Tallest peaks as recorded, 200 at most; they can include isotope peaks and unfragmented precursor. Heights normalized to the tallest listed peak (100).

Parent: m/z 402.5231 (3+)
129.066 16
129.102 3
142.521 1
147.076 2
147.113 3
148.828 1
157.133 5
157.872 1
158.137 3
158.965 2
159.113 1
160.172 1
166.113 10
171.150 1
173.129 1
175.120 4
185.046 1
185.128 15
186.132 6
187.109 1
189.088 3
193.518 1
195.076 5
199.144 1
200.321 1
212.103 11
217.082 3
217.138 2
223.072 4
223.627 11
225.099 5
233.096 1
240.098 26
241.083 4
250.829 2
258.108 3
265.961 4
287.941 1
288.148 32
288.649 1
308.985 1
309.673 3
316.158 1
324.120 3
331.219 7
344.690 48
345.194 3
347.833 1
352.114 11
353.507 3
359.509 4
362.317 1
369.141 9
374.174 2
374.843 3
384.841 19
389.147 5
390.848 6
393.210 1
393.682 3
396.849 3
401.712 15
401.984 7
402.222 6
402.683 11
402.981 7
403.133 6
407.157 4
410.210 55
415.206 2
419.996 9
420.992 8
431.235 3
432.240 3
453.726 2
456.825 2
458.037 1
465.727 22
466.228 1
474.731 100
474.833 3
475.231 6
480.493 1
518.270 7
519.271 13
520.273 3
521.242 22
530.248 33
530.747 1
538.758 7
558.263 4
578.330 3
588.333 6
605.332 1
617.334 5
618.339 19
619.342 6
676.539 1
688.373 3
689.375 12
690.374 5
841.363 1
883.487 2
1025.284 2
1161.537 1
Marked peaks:
- y1, 175.120
- y2, 331.219
- y2 2+, 166.113
- y3 2+, 223.627
- y4 2+, 288.148
- y5, 688.373
- y5 2+, 344.690
- y6 2+, 410.210
- y7 2+, 474.731
- y8 2+, 538.758
- y8 3+, 359.509
- b2, 258.108
- y4-NH3, 558.263
- y7-H2O 2+, 465.727
- y8-NH3 2+, 530.248
- b2-H2O, 240.098
- b2-NH3, 241.083
- b3-H2O, 369.141
- parent-NH3 3+, 396.849
- internal EMI, 374.174
- internal QEM, 389.147
- y4 2+ isotope, 288.649
- y5 2+ isotope, 345.194
- y7-H2O 2+ isotope, 466.228
- y7 2+ isotope, 475.231
- y8-NH3 2+ isotope, 530.747
Proposed peptides:
  EQEMIEDRR	near certain
Mods: none; Calculated monoisotopic mass: 1204.5506 Da; Precursor error: -2.6 ppm; Backbone bonds with an ion: 8 of 8; From protein: Uncharacterized J domain-containing protein C4H3.01 (SPAC4H3.01, Q10209); Location: 166-174; Measured neutral mass: 1204.547 Da

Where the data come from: The sample analysed here came from Schizosaccharomyces pombe. Tandem affinity purification of Cwf28-TAP complexes; DTT reduction, iodoacetamide alkylation, overnight trypsin digestion, C18 microtip cleanup; nanoLC C18 60-min gradient on Orbitrap Elite, DDA Top15 HCD; technical duplicates; MaxQuant iBAQ. Recorded for this sample: strain: h- cwf28-TAP::KanMX4; genotype: Cwf28 C-terminally TAP-tagged; material: tandem affinity purification eluate from cells; treatment: bait: Cwf28-TAP; medium: YE + 5S, 32 °C; extract: tandem affinity purification, tryptic digest. Protein digestion was performed with trypsin. Instrument and fragmentation method: LTQ Orbitrap Elite, HCD.